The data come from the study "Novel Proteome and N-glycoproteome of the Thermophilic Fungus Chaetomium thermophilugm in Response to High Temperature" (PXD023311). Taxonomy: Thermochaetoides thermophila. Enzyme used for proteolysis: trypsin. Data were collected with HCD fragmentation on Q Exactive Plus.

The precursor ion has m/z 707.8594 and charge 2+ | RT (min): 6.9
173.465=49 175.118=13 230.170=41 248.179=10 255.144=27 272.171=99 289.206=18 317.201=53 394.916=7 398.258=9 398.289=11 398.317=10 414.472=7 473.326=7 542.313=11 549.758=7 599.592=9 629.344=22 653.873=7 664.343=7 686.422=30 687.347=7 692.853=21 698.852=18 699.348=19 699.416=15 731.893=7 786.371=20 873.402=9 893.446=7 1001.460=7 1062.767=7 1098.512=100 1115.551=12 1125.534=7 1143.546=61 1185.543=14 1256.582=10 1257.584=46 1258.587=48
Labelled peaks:
y1 175.12
y2 272.17
y7 786.37
y8 873.40
y9 1001.46
y10 1098.51
y10^2+ 549.76
b1 317.20
b3 542.31
b4 629.34
b9 1143.55
y2-17 255.14
b9-18 1125.53
a1 289.21
a9 1115.55
p-18^2+ 698.85
p-17^2+ 699.35
intact tag 230.17
Suggested sequence: (+229.16)-SPQSPNSSEPR (99%)
PTMs: a TMT 6/10/11-plex tag on the N-terminus
Matched intensity: 61%
Bond coverage: 6 of 10
Residues whose order the peaks leave open: P5-E9